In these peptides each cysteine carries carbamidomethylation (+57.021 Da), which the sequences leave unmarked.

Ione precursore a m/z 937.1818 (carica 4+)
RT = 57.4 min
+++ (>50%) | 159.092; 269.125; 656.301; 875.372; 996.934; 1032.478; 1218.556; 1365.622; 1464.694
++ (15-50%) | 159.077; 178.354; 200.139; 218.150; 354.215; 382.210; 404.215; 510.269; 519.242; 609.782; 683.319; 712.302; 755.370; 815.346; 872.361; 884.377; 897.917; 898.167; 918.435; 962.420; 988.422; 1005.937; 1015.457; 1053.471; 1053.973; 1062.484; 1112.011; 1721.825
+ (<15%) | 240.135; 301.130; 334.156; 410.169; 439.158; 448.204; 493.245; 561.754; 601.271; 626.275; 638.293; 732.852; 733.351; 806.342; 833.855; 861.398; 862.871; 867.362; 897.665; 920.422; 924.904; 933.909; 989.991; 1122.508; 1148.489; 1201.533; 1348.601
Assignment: ASPGNIQSCDLHEGDWGTVGSIVFWNYVHDGEAK
Confidence in the match: high
Molecular formula: C165H237N45O54S
Calculated monoisotopic mass: 3744.6903 Da
Precursor error: +2.1 ppm
Share of listed intensity explained: 69%
Bonds covered: 13 of 33
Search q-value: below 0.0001
Precursor neutral mass: 3744.698 Da
Residues whose order the peaks leave open: A1-S2, P3-S8, C9-W16, G17-V19, G20-I22, Y27-V28, G31-E32, A33-K34
Peak annotations: 159.08 -> b2; 159.09 -> imm(W); 200.14 -> y2-H2O; 218.15 -> y2; 269.13 -> internal PGN; 301.13 -> internal WN; 334.16 -> internal FW; 382.21 -> internal PGNI; 404.22 -> y4; 410.17 -> b5-NH3; 439.16 -> internal HEGD; 510.27 -> internal PGNIQ; 519.24 -> y5; 601.27 -> y10-NH3^2; 609.78 -> y10^2; 638.29 -> y6-H2O; 656.30 -> y6; 683.32 -> y11^2; 732.85 -> y12^2; 733.35 -> y12^2+i; 755.37 -> b8; 875.37 -> b16-H2O^2; 884.38 -> b16^2; 897.67 -> y32^4; 897.92 -> y32^4+i; 898.17 -> y32^4+2i; 918.44 -> y8; 989.99 -> y18^2; 1015.46 -> y9-NH3; 1032.48 -> y9; 1201.53 -> y10-NH3; 1218.56 -> y10; 1348.60 -> y11-NH3; 1365.62 -> y11; 1464.69 -> y12; 1721.83 -> y15

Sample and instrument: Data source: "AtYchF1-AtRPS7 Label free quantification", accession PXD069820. The sample originates from Arabidopsis thaliana. Label-free proteomics of Arabidopsis seedlings overexpressing AtYchF1 or AtRPS7 in their respective knockdown mutant backgrounds. Lines expressing interaction-deficient mutant forms are included to assess the functional significance of the YchF1–RPS7 interaction, with Columbia wild type as a control. Sample conditions: material: whole seedlings; time: 11 days old. Peptides were produced with trypsin as the protease. The instrument was Orbitrap Fusion Lumos, and the fragmentation method was HCD.